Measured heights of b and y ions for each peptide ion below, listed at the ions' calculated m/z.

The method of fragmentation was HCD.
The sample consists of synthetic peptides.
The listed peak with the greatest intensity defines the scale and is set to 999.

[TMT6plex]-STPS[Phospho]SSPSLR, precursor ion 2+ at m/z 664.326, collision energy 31
175.119 ... 879 (y1)
280.164 ... 50 (y5^2)
288.203 ... 80 (y2)
317.202 ... 480 (b1)
375.235 ... 50 (y3)
418.250 ... 999 (b2)
472.288 ... 529 (y4)
559.320 ... 140 (y5)
646.352 ... 420 (y6)

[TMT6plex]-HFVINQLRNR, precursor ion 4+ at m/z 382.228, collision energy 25
175.119 ... 40 (y1)
184.118 ... 90 (b1^2)
257.652 ... 100 (b2^2)
289.162 ... 10 (y2)
307.187 ... 40 (b3^2)
343.706 ... 20 (y5^2)
367.229 ... 450 (b1)
387.228 ... 20 (y9^3)
400.728 ... 230 (y6^2)
451.265 ... 10 (b9^3)
457.270 ... 999 (y7^2)
506.804 ... 470 (y8^2)
514.298 ... 210 (b2)
541.321 ... 20 (b7^2)
580.338 ... 120 (y9^2)
613.366 ... 60 (b3)

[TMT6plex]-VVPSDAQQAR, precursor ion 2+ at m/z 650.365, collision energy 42
175.119 ... 420 (y1)
246.156 ... 70 (y2)
329.239 ... 999 (b1)
374.215 ... 50 (y3)
388.188 ... 60 (y7^2)
428.307 ... 669 (b2)
436.715 ... 30 (y8^2)
502.273 ... 40 (y4)
525.360 ... 10 (b3)
573.310 ... 929 (y5)
612.392 ... 50 (b4)
688.337 ... 40 (y6)
727.419 ... 460 (b5)
775.369 ... 70 (y7)
798.456 ... 130 (b6)
872.422 ... 689 (y8)
926.514 ... 80 (b7)
971.490 ... 280 (y9)
1054.573 ... 30 (b8)

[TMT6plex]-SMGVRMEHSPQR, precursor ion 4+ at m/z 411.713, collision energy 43
175.119 ... 999 (y1)
200.619 ... 270 (y3^2)
303.178 ... 480 (y2)
317.202 ... 400 (b1)
380.720 ... 799 (b5^2)
400.230 ... 769 (y3)
446.241 ... 90 (b6^2)
448.243 ... 270 (b2)
487.262 ... 260 (y4)
505.264 ... 739 (b3)
510.762 ... 240 (b7^2)
604.333 ... 310 (b4)
624.321 ... 30 (y5)
664.322 ... 10 (y11^2)
735.363 ... 50 (b11^2)
753.364 ... 20 (y6)
760.434 ... 10 (b5)
884.404 ... 10 (y7)
1020.517 ... 20 (b7)

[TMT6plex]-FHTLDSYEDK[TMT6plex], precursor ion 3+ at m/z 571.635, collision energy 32
246.155 ... 20 (y2^2)
257.652 ... 160 (b2^2)
308.176 ... 519 (b3^2)
364.718 ... 110 (b4^2)
376.276 ... 549 (y1)
377.239 ... 100 (b1)
392.208 ... 30 (y4^2)
422.232 ... 829 (b5^2)
465.748 ... 500 (b6^2)
491.303 ... 789 (y2)
514.298 ... 370 (b2)
547.279 ... 50 (b7^2)
611.801 ... 70 (b8^2)
615.345 ... 250 (b3)
620.345 ... 999 (y3)
669.314 ... 30 (b9^2)
728.429 ... 90 (b4)
783.409 ... 300 (y4)
843.456 ... 180 (b5)
870.441 ... 310 (y5)
930.488 ... 120 (b6)
985.468 ... 380 (y6)
1093.552 ... 20 (b7)
1098.552 ... 40 (y7)

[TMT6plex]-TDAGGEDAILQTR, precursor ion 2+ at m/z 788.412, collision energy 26
175.119 ... 240 (y1)
276.167 ... 60 (y2)
331.218 ... 190 (b1)
404.225 ... 70 (y3)
446.245 ... 879 (b2)
517.282 ... 180 (b3)
574.303 ... 50 (b4)
701.430 ... 999 (y6)
760.367 ... 200 (b6)
816.457 ... 150 (y7)
875.394 ... 819 (b7)
946.432 ... 240 (b8)
1002.521 ... 90 (y9)
1059.516 ... 589 (b9)
1130.580 ... 709 (y11)
1172.600 ... 190 (b10)
1245.607 ... 230 (y12)
1300.658 ... 100 (b11)
1401.706 ... 130 (b12)

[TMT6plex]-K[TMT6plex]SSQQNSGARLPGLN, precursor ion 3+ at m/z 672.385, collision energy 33
133.061 ... 261 (y1)
246.145 ... 76 (y2)
294.218 ... 228 (b1^2)
337.734 ... 163 (b2^2)
381.250 ... 478 (b3^2)
400.219 ... 608 (y4)
445.279 ... 793 (b4^2)
509.308 ... 999 (b5^2)
513.303 ... 141 (y5)
566.330 ... 945 (b6^2)
587.428 ... 195 (b1)
609.846 ... 434 (b7^2)
638.357 ... 217 (b8^2)
669.404 ... 65 (y6)
673.875 ... 315 (b9^2)
740.441 ... 76 (y7)
751.926 ... 315 (b10^2)
761.492 ... 76 (b3)
797.463 ... 326 (y8)
808.468 ... 130 (b11^2)
884.495 ... 315 (y9)
885.505 ... 337 (b13^2)
889.551 ... 98 (b4)
942.047 ... 109 (b14^2)
998.538 ... 326 (y10)
1126.596 ... 185 (y11)
1341.687 ... 54 (y13)
1428.719 ... 65 (y14)

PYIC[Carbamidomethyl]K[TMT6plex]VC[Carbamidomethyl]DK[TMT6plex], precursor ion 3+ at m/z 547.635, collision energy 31
261.123 ... 529 (b2)
374.207 ... 80 (b3)
376.276 ... 440 (y1)
446.252 ... 250 (b5^2)
491.303 ... 220 (y2)
495.786 ... 110 (b6^2)
554.333 ... 270 (y5^2)
575.801 ... 30 (b7^2)
634.349 ... 999 (y6^2)
651.333 ... 460 (y3)
690.891 ... 959 (y7^2)
750.402 ... 220 (y4)
772.422 ... 539 (y8^2)

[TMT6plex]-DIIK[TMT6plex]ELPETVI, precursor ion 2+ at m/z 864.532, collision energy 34
132.102 ... 10 (y1)
231.170 ... 30 (y2)
332.218 ... 10 (y3)
345.197 ... 180 (b1)
458.281 ... 110 (b2)
529.337 ... 729 (b5^2)
558.313 ... 100 (y5)
571.365 ... 100 (b3)
585.879 ... 999 (b6^2)
634.405 ... 100 (b7^2)
671.397 ... 10 (y6)
698.926 ... 639 (b8^2)
749.450 ... 649 (b9^2)
798.984 ... 300 (b10^2)
928.623 ... 40 (b4)
1057.666 ... 130 (b5)
1157.698 ... 20 (y8)
1170.750 ... 140 (b6)
1270.782 ... 20 (y9)
1383.866 ... 20 (y10)
1396.845 ... 20 (b8)

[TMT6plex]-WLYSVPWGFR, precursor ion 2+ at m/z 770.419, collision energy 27
175.119 ... 420 (y1)
322.187 ... 20 (y2)
379.209 ... 80 (y3)
416.250 ... 999 (b1)
529.334 ... 669 (b2)
662.341 ... 430 (y5)
692.397 ... 300 (b3)
761.409 ... 579 (y6)
779.429 ... 260 (b4)
848.441 ... 290 (y7)
878.497 ... 589 (b5)
1011.505 ... 380 (y8)
1124.589 ... 380 (y9)
1161.629 ... 50 (b7)
1218.651 ... 30 (b8)
1365.719 ... 50 (b9)